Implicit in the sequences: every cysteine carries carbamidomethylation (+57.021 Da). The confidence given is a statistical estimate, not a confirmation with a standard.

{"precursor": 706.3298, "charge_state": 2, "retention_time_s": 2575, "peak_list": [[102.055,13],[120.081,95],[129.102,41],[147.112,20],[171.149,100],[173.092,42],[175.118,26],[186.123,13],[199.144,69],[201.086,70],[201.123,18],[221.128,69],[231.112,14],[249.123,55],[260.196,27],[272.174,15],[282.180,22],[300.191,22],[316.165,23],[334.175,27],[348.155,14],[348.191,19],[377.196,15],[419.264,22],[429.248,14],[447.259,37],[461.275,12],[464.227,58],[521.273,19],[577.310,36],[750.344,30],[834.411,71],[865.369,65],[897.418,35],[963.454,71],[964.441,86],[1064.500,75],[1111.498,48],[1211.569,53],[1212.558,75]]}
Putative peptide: AEFTEEQISAMR
Estimated probability: 0.99
Molecular formula: C59H94N16O22S | Calculated mass: 1410.6449 Da | Error: +0.1 ppm | Explained intensity: 39% | Bonds covered: 8 of 11 | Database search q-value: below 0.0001 | Protein match: Ras GTPase-activating-like protein IQGAP1 isoform X1 (LOC116297454, A0A6P8IA18) | Protein positions: 178-189 | Observed mass: 1410.645 Da | Order taken from the database: A1-E2, E6-Q7, A10-M11
What each peak is: y1 = 175.118, y3 = 377.196, y4 = 464.227, y5 = 577.310, y7 = 834.411, y8 = 963.454, y9 = 1064.500, y10 = 1211.569, b2 = 201.086, b3 = 348.155, a2 = 173.092, imm. E = 102.055, imm. F = 120.081
Probable second peptide in the scan: VVTFVDNDCTLK (2+, m/z 705.85): y1 = 147.112, b2 = 199.144, y2 = 260.196, b3 = 300.191, b4 = 447.259, y4 = 521.273, y6 = 750.344, y7 = 865.369, y8 = 964.441, y9 = 1111.498, y10 = 1212.558

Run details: Sample origin: Actinia fragacea. Digestion was done with trypsin. Mass spectrometer: Q Exactive HF.